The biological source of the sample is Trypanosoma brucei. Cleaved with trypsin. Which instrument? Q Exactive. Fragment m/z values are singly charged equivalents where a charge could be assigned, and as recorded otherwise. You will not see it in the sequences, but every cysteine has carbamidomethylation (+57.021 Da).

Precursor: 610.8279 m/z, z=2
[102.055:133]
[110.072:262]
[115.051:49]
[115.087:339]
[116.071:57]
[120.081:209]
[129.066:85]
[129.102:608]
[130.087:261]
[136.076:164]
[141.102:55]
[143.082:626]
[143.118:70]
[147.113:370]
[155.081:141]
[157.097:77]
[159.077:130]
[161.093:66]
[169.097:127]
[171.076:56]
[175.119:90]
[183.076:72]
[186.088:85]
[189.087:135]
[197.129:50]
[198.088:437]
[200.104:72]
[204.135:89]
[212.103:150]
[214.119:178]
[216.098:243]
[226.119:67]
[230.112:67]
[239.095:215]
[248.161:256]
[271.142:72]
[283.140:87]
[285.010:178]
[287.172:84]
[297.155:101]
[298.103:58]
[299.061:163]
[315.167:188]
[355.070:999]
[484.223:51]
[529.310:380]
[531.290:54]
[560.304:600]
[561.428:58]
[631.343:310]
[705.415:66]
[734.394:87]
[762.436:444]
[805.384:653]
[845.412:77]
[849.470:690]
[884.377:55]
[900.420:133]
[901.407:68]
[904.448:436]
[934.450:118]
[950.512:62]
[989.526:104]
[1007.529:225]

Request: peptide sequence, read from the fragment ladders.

Precursor neutral mass is 1219.641 Da (m/z 610.8279, charge state 2+).

For the y series, read from the C-terminus and start from water plus a proton (19.018):
y1 147.113: +128.095 = K
y2 248.161: +101.048 = T
y? 705.415: +457.254 = an unread stretch
y? 762.436: +57.021 = G
y? 849.470: +87.034 = S
y? 950.512: +101.042 = T
y? 1007.529: +57.017 = G
MH+ - last y ion: 213.12 = a gap consistent with G + R, or N + V

b series, N-terminal residue first, counted from a proton (1.007):
b2 143.082: +142.075 = a gap consistent with A + A
b3 214.119: +71.037 = A
b4 271.142: +57.023 = G

So far the sequence reads [142.075 Da]AGTSG[457.254 Da]TK, with masses in place of the unread parts.

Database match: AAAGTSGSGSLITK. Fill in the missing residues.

- AA: calculated 142.074, observed 142.075
- SGSLI: calculated 457.254, observed 457.254
The whole peptide comes to 1219.641 Da, against 1219.641 measured.

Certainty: high, 99%
Ion assignments: a2 115.09 | y1-H2O 129.10 | y1-NH3 130.09 | b2 143.08 | y1 147.11 | int(AAG) 200.10 | int(AGT-H2O) 212.10 | b3 214.12 | int(AGT) 230.11 | y2 248.16 | b4 271.14 | y7 705.42 | y8 762.44 | y9 849.47 | y10 950.51 | y11-H2O 989.53 | y11 1007.53